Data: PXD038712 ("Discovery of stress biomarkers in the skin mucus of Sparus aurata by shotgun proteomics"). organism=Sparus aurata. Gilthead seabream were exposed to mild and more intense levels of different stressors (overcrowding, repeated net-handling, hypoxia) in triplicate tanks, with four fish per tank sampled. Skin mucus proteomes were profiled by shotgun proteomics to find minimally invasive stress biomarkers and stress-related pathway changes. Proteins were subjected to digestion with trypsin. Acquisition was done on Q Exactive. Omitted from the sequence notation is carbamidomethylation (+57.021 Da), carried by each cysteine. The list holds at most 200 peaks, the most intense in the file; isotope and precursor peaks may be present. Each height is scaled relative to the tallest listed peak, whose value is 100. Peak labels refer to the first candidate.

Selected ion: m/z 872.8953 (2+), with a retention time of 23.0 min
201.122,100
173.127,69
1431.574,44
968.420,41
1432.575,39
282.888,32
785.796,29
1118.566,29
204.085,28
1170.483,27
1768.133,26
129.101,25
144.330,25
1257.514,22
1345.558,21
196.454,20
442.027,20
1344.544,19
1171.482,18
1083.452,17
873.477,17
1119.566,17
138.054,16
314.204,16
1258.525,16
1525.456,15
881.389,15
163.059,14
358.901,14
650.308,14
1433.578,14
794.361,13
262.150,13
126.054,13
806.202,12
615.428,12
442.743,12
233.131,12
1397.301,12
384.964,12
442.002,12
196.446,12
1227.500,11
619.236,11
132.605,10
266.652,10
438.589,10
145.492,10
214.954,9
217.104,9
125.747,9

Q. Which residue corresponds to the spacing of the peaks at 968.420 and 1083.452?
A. For a gap of 115.032, the match is aspartate (D), with residue mass 115.027.

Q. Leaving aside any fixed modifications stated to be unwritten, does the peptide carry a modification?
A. No, nothing to report.

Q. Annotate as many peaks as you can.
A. 173.127 a2, 201.122 b2, 262.150 y2, 314.204 b3, 650.308 y6, 794.361 y8, 881.389 y9, 968.420 y10, 1083.452 y11, 1170.483 y12, 1171.482 y12 M+1, 1257.514 y13, 1258.525 y13 M+1, 1344.544 y14, 1345.558 y14 M+1, 1431.574 y15, 1432.575 y15 M+1, 1433.578 y15 M+2

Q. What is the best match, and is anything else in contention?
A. TVLSSSSDSSGSSATESR
Reliability: near certain, 99%

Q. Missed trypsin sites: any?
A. None were missed.

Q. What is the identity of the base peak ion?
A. The ion b2 gives the peak at m/z 201.122; it corresponds to the first 2 residues (TV), charge 1+.